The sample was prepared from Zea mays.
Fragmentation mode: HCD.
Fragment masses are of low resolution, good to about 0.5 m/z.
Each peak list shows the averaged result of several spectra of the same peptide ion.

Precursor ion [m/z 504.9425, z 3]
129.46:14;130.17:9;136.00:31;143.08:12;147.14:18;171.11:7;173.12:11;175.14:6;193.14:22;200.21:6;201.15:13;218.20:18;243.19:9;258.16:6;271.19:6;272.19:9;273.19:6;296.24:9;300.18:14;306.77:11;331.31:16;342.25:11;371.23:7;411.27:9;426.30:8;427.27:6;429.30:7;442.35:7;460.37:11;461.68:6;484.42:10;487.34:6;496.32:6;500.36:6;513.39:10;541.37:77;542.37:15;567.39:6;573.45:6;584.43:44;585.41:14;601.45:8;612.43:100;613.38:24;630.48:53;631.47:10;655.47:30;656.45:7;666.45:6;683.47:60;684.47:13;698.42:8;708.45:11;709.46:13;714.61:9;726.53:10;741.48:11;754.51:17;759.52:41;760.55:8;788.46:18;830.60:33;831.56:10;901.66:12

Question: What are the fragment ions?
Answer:
m/z 147.14: y1 +K
m/z 218.20: y2 +A
m/z 331.31: y3 +I
m/z 460.37: y4 +E
m/z 573.45: y5 +L
m/z 630.48: y6 +G
m/z 759.52: y7 +E
m/z 830.60: y8 +A
m/z 901.66: y9 +A
m/z 484.42: b6
m/z 541.37: b7 +G
m/z 612.43: b8 +A
m/z 306.77: b8++
m/z 683.47: b9 +A
m/z 342.25: b9++
m/z 754.51: b10 +A
m/z 130.17: y1-NH3
m/z 741.48: y7-H2O
m/z 666.45: b9-NH3
m/z 513.39: a7
m/z 542.37: b7 isotope
m/z 613.38: b8 isotope
m/z 631.47: y6 isotope
m/z 684.47: b9 isotope
m/z 760.55: y7 isotope
m/z 831.56: y8 isotope

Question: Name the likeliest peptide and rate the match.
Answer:
1. RAAAGGGAAAEGLEIAK	very strong, 99%

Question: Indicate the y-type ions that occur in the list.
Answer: y1, y2, y3, y4, y5, y6, y7, y8 and y9.